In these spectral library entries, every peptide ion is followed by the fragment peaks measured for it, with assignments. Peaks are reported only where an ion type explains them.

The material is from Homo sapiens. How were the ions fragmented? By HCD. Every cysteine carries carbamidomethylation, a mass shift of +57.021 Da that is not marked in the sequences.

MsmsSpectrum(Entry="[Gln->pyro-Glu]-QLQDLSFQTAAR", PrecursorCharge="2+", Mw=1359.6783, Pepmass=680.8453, mz=[173.129, 175.119, 183.113, 197.128, 201.123, 216.098, 225.123, 242.149, 244.092, 246.155, 316.151, 317.193, 325.187, 353.181, 418.241, 440.215, 451.184, 468.208, 546.299, 559.785, 581.292, 650.317, 668.327, 693.367, 762.393, 763.377, 780.400, 876.454, 893.483, 1008.510, 1097.521], relInt=[0.04, 0.10, 0.04, 0.13, 0.06, 0.02, 0.08, 0.02, 0.15, 0.07, 0.02, 0.07, 0.02, 0.32, 0.15, 0.05, 0.05, 0.63, 0.14, 0.04, 0.05, 0.06, 0.06, 0.38, 0.05, 0.04, 1.00, 0.03, 0.18, 0.23, 0.02], assignment=["int(LS-CO)", "y(1)", "int(LS-H2O)", "a(2)", "int(LS)", "int(QD-CO)", "b(2)", "int(LQ)", "int(QD)", "y(2)", "int(DLS)", "y(3)", "a(3)", "b(3)", "y(4)", "a(4)", "b(4)-NH3", "b(4)", "y(5)", "y(10)-H2O++", "b(5)", "b(6)-H2O", "b(6)", "y(6)", "y(7)-H2O", "y(7)-NH3", "y(7)", "y(8)-NH3", "y(8)", "y(9)", "b(10)-H2O"])
Assignment confidence: 99%

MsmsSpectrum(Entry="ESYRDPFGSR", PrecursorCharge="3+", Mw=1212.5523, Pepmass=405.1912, mz=[158.092, 175.119, 189.087, 199.071, 245.125, 259.622, 262.151, 272.136, 282.150, 301.162, 302.145, 317.134, 319.172, 417.713, 435.197, 449.218, 466.241, 499.248, 518.233, 522.229, 532.254, 542.762, 563.294, 633.262, 660.310, 678.318, 730.315], relInt=[0.10, 0.29, 0.02, 0.03, 0.05, 0.12, 0.06, 0.04, 0.05, 0.07, 0.06, 0.10, 1.00, 0.08, 0.06, 0.05, 0.37, 0.15, 0.20, 0.06, 0.05, 0.14, 0.23, 0.88, 0.05, 0.08, 0.26], assignment=["y(1)-NH3", "y(1)", "a(2)", "b(2)-H2O", "y(2)-NH3", "b(4)-H2O++", "y(2)", "int(RD)", "y(5)++", "y(3)-H2O", "y(3)-NH3", "b(5)-H2O++", "y(3)", "y(7)++", "int(YRD)", "y(4)-NH3", "y(4)", "y(8)++", "b(4)-H2O", "int(SYRD)", "int(YRDP)", "y(9)++", "y(5)", "b(5)-H2O", "y(6)-H2O", "y(6)", "b(6)-H2O"])
Assignment confidence: 99%

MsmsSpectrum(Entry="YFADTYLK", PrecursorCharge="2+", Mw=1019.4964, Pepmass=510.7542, mz=[120.081, 129.102, 130.086, 136.076, 147.112, 260.196, 283.144, 311.138, 423.261, 524.308, 639.331, 710.372, 857.446], relInt=[0.37, 0.06, 0.05, 0.94, 0.06, 0.03, 1.00, 0.17, 0.05, 0.15, 0.05, 0.78, 0.16], assignment=["imm F", "y(1)-H2O", "y(1)-NH3", "imm Y", "y(1)", "y(2)", "a(2)", "b(2)", "y(3)", "y(4)", "y(5)", "y(6)", "y(7)"])
Assignment confidence: 99%

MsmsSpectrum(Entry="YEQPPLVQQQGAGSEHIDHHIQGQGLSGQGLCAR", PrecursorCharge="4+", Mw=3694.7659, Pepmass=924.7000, mz=[136.076, 175.119, 183.149, 211.144, 240.099, 257.124, 258.109, 265.118, 293.113, 308.197, 310.213, 407.265, 421.171, 535.326, 576.296, 611.968, 704.358, 761.372, 791.405, 848.406, 859.926, 860.427, 866.414, 917.444, 1018.518, 1042.526, 1060.203, 1092.539, 1179.067, 1203.588, 1243.107, 1298.628, 1314.639, 1331.651, 1362.650, 1427.694, 1444.728, 1564.760, 1960.898], relInt=[0.56, 0.10, 0.20, 0.20, 0.10, 0.09, 0.10, 0.52, 0.68, 0.15, 0.11, 0.13, 0.36, 0.14, 0.17, 0.07, 0.06, 0.21, 0.16, 0.66, 0.29, 0.47, 0.07, 0.32, 0.26, 0.18, 0.14, 1.00, 0.13, 0.39, 0.18, 0.10, 0.11, 0.44, 0.11, 0.14, 0.25, 0.09, 0.07], assignment=["imm Y", "y(1)", "int(PL-CO)", "int(PL)", "int(EQ-H2O)", "int(QQ)", "int(EQ)", "a(2)", "b(2)", "int(PPL)", "int(PLV)", "int(PPLV)", "b(3)", "int(PPLVQ)", "y(5)", "y(17)+++", "y(6)", "y(7)", "y(15)++", "y(8)", "y(16)++", "y(16)++ isotope", "b(16)-H2O++", "y(17)++", "y(10)", "y(19)++", "y(30)+++", "y(31)+++", "y(22)++", "y(12)", "y(24)++", "y(25)-NH3++", "y(13)-NH3", "y(13)", "y(26)-NH3++", "y(14)-NH3", "y(14)", "y(15)-NH3", "b(18)-NH3"])
Assignment confidence: 99%